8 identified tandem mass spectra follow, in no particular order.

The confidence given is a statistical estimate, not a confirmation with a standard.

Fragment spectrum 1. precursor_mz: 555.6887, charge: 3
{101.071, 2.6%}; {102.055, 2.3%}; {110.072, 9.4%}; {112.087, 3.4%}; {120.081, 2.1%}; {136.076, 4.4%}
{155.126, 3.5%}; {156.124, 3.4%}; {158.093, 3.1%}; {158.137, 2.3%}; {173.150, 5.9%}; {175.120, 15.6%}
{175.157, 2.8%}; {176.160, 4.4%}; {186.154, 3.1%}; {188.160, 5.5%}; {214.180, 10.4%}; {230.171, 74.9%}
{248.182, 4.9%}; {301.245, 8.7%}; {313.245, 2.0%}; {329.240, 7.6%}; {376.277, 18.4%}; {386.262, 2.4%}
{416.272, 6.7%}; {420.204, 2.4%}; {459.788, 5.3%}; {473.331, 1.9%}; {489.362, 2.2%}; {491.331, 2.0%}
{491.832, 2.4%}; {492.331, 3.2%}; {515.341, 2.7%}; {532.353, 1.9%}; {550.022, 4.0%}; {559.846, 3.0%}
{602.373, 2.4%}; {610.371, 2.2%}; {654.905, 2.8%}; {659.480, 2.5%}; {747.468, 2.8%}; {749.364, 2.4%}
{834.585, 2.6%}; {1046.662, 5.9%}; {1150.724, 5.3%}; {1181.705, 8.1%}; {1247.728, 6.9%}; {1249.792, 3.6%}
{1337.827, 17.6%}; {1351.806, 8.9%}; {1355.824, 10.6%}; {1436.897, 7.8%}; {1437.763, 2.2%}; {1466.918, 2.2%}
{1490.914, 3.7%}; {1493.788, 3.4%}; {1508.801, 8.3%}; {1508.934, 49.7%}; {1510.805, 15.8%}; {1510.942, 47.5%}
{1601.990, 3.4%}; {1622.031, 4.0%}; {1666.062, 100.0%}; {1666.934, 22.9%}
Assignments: tag ion (230.17), y(1) (376.28), a(1) (301.25), b(1) (329.24), b(2) (416.27), y(5)-17 (1046.66), y(6) (1150.72), y(7) (1249.79), b(3) (515.34), y(3) (834.59), imm. Q (101.07), b(4) (602.37), y(5)^2+ (532.35)
Peptide call: [TMT6plex]-VSVSTQTK[TMT6plex]K[TMT6plex]
Chance of being right: 90%
Modified residues: a TMT 6/10/11-plex tag on the N-terminus, a TMT 6/10/11-plex tag on K8 and a TMT 6/10/11-plex tag on K9
Bond coverage: 6 of 8
Taxon: Homo sapiens

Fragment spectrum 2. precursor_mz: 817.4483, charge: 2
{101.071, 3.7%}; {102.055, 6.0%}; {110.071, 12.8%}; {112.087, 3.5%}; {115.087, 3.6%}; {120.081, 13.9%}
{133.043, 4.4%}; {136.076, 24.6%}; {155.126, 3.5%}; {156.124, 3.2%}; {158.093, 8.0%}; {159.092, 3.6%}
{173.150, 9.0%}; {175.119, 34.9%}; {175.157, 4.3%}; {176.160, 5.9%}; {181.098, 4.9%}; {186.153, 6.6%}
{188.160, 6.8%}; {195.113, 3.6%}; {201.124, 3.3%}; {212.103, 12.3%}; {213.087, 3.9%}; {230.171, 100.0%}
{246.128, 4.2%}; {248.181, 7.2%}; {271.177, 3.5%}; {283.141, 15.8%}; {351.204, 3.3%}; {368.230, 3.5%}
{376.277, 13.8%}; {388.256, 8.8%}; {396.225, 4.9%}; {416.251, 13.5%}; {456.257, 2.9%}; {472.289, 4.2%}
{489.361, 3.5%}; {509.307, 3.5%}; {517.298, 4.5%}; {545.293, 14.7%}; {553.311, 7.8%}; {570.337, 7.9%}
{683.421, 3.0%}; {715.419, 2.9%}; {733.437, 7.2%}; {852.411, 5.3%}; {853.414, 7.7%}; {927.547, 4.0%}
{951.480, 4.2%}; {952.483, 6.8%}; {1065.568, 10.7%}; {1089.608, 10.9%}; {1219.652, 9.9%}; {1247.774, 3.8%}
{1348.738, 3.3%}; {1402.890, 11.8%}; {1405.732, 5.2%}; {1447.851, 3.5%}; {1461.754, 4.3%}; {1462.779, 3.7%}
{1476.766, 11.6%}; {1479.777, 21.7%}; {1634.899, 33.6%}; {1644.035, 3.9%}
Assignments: tag ion (230.17), y(1) (175.12), imm. Y (136.08), int(PNA) (283.14), b(2) (545.29), b(1) (416.25), y(10) (1089.61), a(1) (388.26), y(1)-17 (158.09), y(5) (570.34), y(5)-17 (553.31), imm. E (102.06), b(5) (852.41), int(LPNA) (396.23), a(2) (517.30), b(6) (951.48), imm. W (159.09), y(2)-17 (271.18), imm. R-17 (112.09), y(6) (683.42), y(4)-17 (456.26)
Peptide call: [TMT6plex]-WEYGSVLPNALR
Chance of being right: 99%
Modified residues: a TMT 6/10/11-plex tag on the N-terminus
Bond coverage: 6 of 11
Taxon: Homo sapiens

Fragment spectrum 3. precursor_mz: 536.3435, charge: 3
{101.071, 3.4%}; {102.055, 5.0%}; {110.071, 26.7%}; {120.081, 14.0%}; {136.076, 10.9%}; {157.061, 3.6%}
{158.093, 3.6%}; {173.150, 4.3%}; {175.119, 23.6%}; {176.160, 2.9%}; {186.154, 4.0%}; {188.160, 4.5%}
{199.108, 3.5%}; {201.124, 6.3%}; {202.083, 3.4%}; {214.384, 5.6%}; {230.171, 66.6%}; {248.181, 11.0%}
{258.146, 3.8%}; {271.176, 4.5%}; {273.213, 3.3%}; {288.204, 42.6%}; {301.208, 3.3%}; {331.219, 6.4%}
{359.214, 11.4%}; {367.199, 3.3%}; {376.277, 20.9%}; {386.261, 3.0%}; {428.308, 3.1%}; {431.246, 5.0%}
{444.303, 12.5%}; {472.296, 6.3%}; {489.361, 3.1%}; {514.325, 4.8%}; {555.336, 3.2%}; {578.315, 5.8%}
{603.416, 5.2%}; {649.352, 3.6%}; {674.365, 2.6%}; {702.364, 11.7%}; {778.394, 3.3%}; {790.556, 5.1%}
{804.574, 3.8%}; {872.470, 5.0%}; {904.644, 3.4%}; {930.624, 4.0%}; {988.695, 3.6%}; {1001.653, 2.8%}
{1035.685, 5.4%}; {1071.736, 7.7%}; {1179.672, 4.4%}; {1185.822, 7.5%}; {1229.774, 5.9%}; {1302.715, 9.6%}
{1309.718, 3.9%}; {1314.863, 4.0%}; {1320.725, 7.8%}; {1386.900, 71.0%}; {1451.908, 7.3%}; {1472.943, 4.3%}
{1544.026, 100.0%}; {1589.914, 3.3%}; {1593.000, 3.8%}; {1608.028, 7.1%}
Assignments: tag ion (230.17), y(1) (376.28), a(2) (444.30), b(1) (359.21), y(6)-64 (1071.74), a(1) (331.22), b(2) (472.30), imm. E (102.06), y(3) (804.57), y(5) (988.70), b(3)-64 (555.34)
Peptide call: [TMT6plex]-EIM[Oxidation]LAAK[TMT6plex]K[TMT6plex]
Chance of being right: 90%
Modified residues: a TMT 6/10/11-plex tag on the N-terminus, oxidation on M3, a TMT 6/10/11-plex tag on K7 and a TMT 6/10/11-plex tag on K8
Bond coverage: 5 of 7
Taxon: Homo sapiens

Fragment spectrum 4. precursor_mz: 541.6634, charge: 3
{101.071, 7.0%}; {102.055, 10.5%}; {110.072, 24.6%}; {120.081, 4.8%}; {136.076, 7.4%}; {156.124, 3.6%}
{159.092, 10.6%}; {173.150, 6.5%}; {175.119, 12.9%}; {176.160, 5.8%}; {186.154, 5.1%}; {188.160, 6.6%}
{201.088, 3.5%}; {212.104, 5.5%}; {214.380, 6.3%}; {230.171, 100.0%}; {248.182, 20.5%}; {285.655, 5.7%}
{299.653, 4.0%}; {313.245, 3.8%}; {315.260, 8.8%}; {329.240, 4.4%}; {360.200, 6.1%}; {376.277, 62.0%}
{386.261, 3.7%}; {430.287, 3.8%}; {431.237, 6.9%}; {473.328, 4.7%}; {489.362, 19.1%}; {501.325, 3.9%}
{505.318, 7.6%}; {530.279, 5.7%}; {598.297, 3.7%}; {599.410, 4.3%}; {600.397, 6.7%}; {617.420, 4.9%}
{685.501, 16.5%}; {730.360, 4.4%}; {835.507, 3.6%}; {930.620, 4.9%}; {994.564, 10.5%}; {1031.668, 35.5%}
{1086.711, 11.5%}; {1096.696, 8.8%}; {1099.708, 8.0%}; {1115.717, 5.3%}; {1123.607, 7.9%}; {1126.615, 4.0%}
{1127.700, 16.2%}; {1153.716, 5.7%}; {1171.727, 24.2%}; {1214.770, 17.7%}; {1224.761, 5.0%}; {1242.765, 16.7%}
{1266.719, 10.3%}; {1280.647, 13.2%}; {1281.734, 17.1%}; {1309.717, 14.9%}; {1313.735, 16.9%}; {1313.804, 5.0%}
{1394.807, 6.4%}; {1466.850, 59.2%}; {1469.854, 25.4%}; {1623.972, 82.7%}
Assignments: tag ion (230.17), y(1) (376.28), imm. E (102.06), a(1) (315.26), y(2) (505.32), a(3) (473.33), b(3) (501.33), b(2) (430.29)
Peptide call: [TMT6plex]-ISAMK[TMT6plex]EEK[TMT6plex]
Chance of being right: 90%
Modified residues: a TMT 6/10/11-plex tag on the N-terminus, a TMT 6/10/11-plex tag on K5 and a TMT 6/10/11-plex tag on K8
Bond coverage: 4 of 7
Taxon: Homo sapiens

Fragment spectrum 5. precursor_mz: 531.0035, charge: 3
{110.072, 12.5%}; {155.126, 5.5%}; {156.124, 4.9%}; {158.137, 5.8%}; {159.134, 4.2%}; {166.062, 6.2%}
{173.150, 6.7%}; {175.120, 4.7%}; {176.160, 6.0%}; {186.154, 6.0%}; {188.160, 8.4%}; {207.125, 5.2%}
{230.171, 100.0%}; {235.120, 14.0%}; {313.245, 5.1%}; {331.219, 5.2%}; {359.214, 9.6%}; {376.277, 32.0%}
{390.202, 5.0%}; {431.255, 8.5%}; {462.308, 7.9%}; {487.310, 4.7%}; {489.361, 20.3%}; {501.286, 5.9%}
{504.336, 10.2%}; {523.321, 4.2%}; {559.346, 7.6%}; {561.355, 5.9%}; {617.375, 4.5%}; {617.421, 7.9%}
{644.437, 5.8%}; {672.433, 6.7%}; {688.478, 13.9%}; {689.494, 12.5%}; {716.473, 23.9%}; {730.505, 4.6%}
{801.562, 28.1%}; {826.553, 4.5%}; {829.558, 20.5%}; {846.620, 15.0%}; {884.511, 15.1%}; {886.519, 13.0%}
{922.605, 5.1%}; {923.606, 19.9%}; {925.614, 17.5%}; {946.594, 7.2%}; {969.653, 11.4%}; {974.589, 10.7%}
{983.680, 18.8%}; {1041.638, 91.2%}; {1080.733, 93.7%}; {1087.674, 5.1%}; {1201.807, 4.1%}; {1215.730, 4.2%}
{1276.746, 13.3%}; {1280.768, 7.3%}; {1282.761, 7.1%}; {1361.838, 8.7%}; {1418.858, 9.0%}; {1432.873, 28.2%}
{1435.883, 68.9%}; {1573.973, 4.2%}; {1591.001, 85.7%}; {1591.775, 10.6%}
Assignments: tag ion (230.17), precursor (1591.00), y(1) (376.28), b(4) (974.59), y(2) (504.34), b(3)^2+ (431.26), y(3) (617.42), a(4) (946.59), b(5) (1087.67), b(1) (390.20), y(2)-17 (487.31), y(4) (730.51), b(6) (1215.73), y(6) (1201.81)
Peptide call: [TMT6plex]-C[Carbamidomethyl]NK[TMT6plex]LLQK[TMT6plex]
Chance of being right: 85%
Alternative assignments: [TMT6plex]-C[Carbamidomethyl]NK[TMT6plex]IIQK[TMT6plex] - 5%
Leucine and isoleucine cannot be told apart here.
Modified residues: a TMT 6/10/11-plex tag on the N-terminus, carbamidomethylation on C1, a TMT 6/10/11-plex tag on K3 and a TMT 6/10/11-plex tag on K7
Bond coverage: 5 of 6

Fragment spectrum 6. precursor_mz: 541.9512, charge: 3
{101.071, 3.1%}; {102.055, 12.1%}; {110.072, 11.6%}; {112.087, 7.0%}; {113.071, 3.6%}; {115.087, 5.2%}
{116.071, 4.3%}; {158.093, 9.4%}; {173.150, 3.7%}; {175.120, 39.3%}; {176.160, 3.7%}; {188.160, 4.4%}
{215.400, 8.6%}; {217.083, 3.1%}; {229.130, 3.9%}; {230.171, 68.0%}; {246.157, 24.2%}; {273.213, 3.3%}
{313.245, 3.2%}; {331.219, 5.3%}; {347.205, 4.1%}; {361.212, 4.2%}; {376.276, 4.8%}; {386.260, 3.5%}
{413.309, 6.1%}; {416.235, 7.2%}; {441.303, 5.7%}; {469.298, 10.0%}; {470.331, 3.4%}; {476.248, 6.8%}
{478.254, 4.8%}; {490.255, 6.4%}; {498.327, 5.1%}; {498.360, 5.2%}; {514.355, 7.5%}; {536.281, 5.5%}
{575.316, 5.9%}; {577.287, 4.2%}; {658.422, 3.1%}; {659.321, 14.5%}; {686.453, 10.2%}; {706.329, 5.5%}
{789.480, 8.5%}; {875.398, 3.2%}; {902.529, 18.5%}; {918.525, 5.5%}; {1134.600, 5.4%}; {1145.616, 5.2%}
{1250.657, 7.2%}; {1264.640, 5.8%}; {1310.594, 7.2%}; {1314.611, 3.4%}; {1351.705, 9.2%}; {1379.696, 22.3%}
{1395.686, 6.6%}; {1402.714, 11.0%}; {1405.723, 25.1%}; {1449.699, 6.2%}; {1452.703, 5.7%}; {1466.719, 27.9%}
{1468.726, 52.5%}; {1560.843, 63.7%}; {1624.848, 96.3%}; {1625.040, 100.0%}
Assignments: tag ion (230.17), y(1) (175.12), y(2) (246.16), imm. E (102.06), y(1)-17 (158.09), y(5) (789.48), imm. R-17 (112.09), b(2) (490.26), b(4) (706.33), y(6) (918.53), precursor-17^3+ (536.28), y(8) (1134.60), b(1) (361.21), b(3) (577.29), y(2)-17 (229.13)
Peptide call: [TMT6plex]-MESEEGK[TMT6plex]EAR
Chance of being right: 90%
Modified residues: a TMT 6/10/11-plex tag on the N-terminus and a TMT 6/10/11-plex tag on K7
Bond coverage: 7 of 9
Taxon: Homo sapiens

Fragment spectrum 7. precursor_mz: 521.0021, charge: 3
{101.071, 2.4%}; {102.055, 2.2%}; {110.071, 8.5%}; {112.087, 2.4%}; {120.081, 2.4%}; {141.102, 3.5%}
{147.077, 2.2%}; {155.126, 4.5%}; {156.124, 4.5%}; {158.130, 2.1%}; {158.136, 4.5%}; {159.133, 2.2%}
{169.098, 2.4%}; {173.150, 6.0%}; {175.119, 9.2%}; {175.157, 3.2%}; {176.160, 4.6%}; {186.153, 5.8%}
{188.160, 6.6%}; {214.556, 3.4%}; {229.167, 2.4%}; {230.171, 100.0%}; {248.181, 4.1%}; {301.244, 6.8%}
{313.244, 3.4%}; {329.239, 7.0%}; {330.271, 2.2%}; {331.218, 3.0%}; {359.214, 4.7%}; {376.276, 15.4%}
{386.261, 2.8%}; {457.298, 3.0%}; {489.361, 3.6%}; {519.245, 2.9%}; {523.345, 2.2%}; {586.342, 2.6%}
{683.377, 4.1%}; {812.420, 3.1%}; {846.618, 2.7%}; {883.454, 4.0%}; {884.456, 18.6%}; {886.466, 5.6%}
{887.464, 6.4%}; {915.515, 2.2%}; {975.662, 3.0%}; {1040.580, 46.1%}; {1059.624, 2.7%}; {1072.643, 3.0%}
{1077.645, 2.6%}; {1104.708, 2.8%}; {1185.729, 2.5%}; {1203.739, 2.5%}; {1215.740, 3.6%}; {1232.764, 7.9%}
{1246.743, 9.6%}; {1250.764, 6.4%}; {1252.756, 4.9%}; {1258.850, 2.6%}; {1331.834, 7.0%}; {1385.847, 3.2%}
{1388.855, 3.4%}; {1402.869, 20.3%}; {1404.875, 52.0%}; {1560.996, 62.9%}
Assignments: tag ion (230.17), precursor (1561.00), y(1) (376.28), y(6) (1232.76), b(1) (329.24), a(1) (301.24), y(2) (489.36), y(6)-17 (1215.74), y(4) (975.66), b(2) (457.30), b(5) (1072.64), y(5) (1104.71), y(3) (846.62), b(3) (586.34), b(6) (1185.73), imm. Q (101.07), imm. E (102.06)
Peptide call: [TMT6plex]-VQEEK[TMT6plex]IK[TMT6plex]
Chance of being right: 90%
Modified residues: a TMT 6/10/11-plex tag on the N-terminus, a TMT 6/10/11-plex tag on K5 and a TMT 6/10/11-plex tag on K7
Bond coverage: 6 of 6
Taxon: Homo sapiens

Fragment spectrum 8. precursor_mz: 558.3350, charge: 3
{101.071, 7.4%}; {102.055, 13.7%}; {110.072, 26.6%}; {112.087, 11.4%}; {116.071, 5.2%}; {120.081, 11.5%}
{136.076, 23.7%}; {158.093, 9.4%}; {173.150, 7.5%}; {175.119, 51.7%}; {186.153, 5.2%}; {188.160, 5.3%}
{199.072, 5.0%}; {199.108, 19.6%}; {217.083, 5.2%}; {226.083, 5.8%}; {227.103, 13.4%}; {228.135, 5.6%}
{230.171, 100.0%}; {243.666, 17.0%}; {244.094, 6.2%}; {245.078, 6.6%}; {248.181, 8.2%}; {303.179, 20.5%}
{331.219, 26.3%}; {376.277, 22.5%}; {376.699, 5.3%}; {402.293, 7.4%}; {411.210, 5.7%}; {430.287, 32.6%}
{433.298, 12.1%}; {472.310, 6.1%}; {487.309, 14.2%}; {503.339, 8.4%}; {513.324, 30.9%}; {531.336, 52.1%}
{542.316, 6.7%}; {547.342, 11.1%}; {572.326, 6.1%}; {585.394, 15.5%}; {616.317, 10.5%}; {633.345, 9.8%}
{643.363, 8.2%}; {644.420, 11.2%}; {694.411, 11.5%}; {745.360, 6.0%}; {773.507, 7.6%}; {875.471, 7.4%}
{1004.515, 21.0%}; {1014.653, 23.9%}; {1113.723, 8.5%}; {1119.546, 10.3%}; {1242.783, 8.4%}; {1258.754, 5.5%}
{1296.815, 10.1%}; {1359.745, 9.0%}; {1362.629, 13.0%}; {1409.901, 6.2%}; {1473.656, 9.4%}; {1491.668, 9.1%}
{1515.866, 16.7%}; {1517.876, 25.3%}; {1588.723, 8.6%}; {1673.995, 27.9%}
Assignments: tag ion (230.17), y(1) (175.12), b(4) (1014.65), y(2) (303.18), imm. E (102.06), imm. R-17 (112.09), y(1)-17 (158.09), b(5) (1113.72), b(2) (773.51), imm. Q (101.07)
Peptide call: [TMT6plex]-WK[TMT6plex]LQVQEQR
Chance of being right: 90%
Modified residues: a TMT 6/10/11-plex tag on the N-terminus and a TMT 6/10/11-plex tag on K2
Bond coverage: 5 of 8

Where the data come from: Material from Homo sapiens was analysed. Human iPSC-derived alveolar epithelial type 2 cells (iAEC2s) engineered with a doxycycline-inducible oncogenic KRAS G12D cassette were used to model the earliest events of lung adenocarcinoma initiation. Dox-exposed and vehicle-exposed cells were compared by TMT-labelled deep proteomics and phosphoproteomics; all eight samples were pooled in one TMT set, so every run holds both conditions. The digest was prepared with trypsin. Instrument | Q Exactive HF-X. Processing: isotope clusters collapsed and converted to charge 1; other peaks left as measured.